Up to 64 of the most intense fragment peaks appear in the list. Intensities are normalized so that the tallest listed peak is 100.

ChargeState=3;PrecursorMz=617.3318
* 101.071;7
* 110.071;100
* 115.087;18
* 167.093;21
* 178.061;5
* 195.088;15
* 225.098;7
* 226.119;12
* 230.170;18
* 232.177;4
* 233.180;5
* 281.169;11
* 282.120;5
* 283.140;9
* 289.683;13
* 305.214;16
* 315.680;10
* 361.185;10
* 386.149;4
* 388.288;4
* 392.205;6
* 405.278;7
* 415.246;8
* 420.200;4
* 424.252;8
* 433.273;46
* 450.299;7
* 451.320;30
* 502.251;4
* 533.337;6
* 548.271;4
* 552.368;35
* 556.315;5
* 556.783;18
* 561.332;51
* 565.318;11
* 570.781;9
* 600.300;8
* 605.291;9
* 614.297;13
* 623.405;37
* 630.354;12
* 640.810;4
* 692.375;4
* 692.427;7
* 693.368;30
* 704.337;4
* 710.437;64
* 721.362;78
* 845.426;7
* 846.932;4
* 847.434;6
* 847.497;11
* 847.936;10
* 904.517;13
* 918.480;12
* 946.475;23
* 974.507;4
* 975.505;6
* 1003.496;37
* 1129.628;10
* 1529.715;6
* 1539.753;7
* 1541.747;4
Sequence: [TMTpro]-QQC[Carbamidomethyl]PQGHSATK[TMTpro]
Estimated probability: 99%
Modifications: a TMTpro tag on the N-terminus, carbamidomethylation on C3 and a TMTpro tag on K11; Theoretical neutral mass: 1848.9762 Da; Error: -1.4 ppm; Backbone bonds with an ion: 9 of 10; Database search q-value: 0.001; Protein match: Nucleolar and spindle-associated protein 1 (Nusap1, Q9ERH4); Measured neutral mass: 1848.974 Da; Order taken from the database: P4-Q5
Explained peaks:
mz,ion
101.071,Q immonium
110.071,H immonium
167.093,int. GH-CO
195.088,int. GH
225.098,int. HS
226.119,int. PQ
282.120,int. GHS
283.140,int. PQG
305.214,cleaved tag
386.149,int. QC[Carbamidomethyl]P
405.278,a1+
415.246,y5-H2O++
420.200,int. PQGH
424.252,y5++
433.273,b1+
451.320,y1+
533.337,a2+
552.368,y2+
556.315,y8-H2O++
561.332,b2+
565.318,y8++
570.781,b7++
605.291,b8-H2O++
614.297,b8++
623.405,y3+
640.810,b9-H2O++
692.427,y4-H2O+
693.368,a3+
704.337,b3-NH3+
710.437,y4+
721.362,b3+
847.497,y5+
904.517,y6+
918.480,a5+
946.475,b5+
975.505,a6+
1003.496,b6+
1129.628,y8+

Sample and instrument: The specimen is from Mus musculus. Conditions of this sample: material: hematopoietic progenitor cells; extract: total proteome; mixed genotypes: Csnk1a1 wild type, heterozygous floxed, haploinsufficient, E98V mutant; fraction: 28. The proteins had been digested by trypsin. MS2 spectra: HCD, acquired on Orbitrap Exploris 480.